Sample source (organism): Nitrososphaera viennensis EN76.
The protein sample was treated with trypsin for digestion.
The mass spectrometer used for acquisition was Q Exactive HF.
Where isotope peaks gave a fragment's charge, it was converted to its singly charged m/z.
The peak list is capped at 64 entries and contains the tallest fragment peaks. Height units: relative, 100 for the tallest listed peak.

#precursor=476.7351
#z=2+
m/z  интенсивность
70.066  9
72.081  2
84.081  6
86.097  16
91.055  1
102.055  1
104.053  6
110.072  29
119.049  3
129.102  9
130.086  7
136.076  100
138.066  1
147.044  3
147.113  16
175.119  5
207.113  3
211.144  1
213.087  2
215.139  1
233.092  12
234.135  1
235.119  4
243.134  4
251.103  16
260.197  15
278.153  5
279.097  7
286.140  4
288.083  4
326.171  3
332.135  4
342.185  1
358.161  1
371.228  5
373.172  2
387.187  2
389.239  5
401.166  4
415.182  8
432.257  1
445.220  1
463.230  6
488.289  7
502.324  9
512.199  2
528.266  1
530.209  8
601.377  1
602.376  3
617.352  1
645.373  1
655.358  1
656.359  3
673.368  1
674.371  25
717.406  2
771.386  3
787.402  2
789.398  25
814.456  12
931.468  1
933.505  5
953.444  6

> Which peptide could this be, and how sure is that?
{"YDGDIEIK": 0.99}

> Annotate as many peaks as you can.
147.113 is y1+ | 260.197 is y2+ | 389.239 is y3+ | 502.324 is y4+ | 617.352 is y5+ | 674.371 is y6+ | 789.398 is y7+ | 279.097 is b2+ | 129.102 is y1-H2O+ | 130.086 is y1-NH3+ | 371.228 is y3-H2O+ | 656.359 is y6-H2O+ | 771.386 is y7-H2O+ | 251.103 is a2+ | 215.139 is internal IE-CO | 243.134 is internal IE | 286.140 is internal GDI | 288.083 is internal DGD | 358.161 is internal DIE | 401.166 is internal DGDI | 415.182 is internal GDIE | 84.081 is imm(K-NH3) | 86.097 is imm(L/I) | 102.055 is imm(E) | 136.076 is imm(Y)